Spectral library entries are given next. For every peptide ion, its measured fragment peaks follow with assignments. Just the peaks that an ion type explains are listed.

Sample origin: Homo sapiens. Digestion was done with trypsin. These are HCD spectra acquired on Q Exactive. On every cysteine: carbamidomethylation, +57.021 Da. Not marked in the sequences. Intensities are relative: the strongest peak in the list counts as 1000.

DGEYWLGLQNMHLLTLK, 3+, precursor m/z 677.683
(101.071,124) <immonium Q>
(102.055,719) <immonium E>
(110.072,129) <immonium H>
(129.103,219) <y1-H2O>
(130.086,158) <y1-NH3>
(136.075,861) <immonium Y>
(145.061,177) <a2>
(147.113,423) <y1>
(159.092,579) <immonium W>
(173.056,613) <b2>
(284.087,131) <b3-H2O>
(302.097,1000) <b3>
(322.155,174) <int YW-CO>
(350.147,395) <int YW>
(474.332,173) <y4>
(540.800,326) <y9-NH3 2+>
(587.415,148) <y5>
(605.844,95) <y10 2+>
(634.359,380) <y11 2+>
(690.899,422) <y12 2+>
(724.477,194) <y6>
(855.517,145) <y7>
(969.563,193) <y8>
(1267.718,122) <y11>
(1268.719,151) <y11 M+1>
Confidence: very strong